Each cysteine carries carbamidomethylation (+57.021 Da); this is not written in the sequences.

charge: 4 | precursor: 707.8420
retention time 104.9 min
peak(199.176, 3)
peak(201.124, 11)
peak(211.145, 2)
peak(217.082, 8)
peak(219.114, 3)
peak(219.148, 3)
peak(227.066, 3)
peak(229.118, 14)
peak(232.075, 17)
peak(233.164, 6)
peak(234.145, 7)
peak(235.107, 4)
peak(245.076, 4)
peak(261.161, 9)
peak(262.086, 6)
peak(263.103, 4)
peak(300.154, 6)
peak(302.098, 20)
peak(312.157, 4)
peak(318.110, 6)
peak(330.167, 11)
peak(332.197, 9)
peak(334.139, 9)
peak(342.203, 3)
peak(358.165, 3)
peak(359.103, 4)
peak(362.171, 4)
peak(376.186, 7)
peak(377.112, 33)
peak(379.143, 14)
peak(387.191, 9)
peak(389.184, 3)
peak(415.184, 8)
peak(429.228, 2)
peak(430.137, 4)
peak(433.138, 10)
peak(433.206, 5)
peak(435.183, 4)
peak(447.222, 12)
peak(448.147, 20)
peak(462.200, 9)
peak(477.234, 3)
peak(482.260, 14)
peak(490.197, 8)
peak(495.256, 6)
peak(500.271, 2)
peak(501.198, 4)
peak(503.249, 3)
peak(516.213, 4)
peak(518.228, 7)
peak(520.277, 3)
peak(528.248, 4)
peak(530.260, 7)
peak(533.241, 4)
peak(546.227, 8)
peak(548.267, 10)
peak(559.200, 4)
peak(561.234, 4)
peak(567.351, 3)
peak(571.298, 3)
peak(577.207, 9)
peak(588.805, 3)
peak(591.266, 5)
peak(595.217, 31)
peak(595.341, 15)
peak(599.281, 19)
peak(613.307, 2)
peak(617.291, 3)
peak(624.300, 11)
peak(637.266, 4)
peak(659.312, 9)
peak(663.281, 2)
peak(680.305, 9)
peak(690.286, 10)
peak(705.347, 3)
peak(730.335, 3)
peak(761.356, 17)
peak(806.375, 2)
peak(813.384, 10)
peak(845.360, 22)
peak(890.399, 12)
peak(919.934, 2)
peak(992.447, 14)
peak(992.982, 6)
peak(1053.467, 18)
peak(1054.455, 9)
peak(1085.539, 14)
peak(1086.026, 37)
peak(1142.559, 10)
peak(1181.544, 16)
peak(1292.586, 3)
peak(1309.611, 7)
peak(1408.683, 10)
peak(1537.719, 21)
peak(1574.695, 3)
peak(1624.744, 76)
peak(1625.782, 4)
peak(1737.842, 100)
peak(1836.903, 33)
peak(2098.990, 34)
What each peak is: 234.145 (y2), 495.256 (y4), 624.300 (y5), 761.356 (y6), 890.399 (y7), 1053.467 (y8), 1181.544 (y9), 1309.611 (y10), 1408.683 (y11), 1537.719 (y12), 1624.744 (y13), 1737.842 (y14), 1836.903 (y15), 2098.990 (y17), 1085.539 (y18^2), 318.110 (b3), 433.138 (b4), 546.227 (b5), 659.312 (b6), 730.335 (b7), 845.360 (b8), 992.447 (b9), 518.228 (y8-H2O^2), 1292.586 (y10-NH3), 201.124 (int(IS)), 217.082 (int(SE)), 227.066 (int(ED-H2O)), 229.118 (int(DL)), 235.107 (int(FS)), 245.076 (int(ED)), 263.103 (int(DF)), 300.154 (int(IAD)), 302.098 (int(GED)), 312.157 (int(ISE-H2O)), 330.167 (int(ISE)), 334.139 (int(ADF)), 342.203 (int(DLI)), 362.171 (int(DFV)), 415.184 (int(GEDL)), 433.206 (int(ADFV)), 447.222 (int(IADF))
Match: MGEDLIADFVISEVQKYEHENFSK
Certainty: 0.99
Elemental formula: C126H190N30O42S
Calculated mass: 2827.3375 Da
Share of listed intensity explained: 57%
Bond coverage: 19 of 23
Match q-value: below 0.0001
Protein's organism: Sordaria macrospora
Neutral mass: 2827.339 Da
Order not shown by the fragments: M1-E3, N21-F22, S23-K24

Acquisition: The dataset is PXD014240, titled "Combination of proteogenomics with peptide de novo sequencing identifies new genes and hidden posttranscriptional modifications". Derived from Sordaria macrospora. Sample conditions: strain: R19027 (wild type); genotype: wild type; genome: PRJNA391581; material: mycelium; time: 7 days; medium: BMM liquid medium; method: trypsin digestion, pH 8. Enzymatic digestion was performed using trypsin.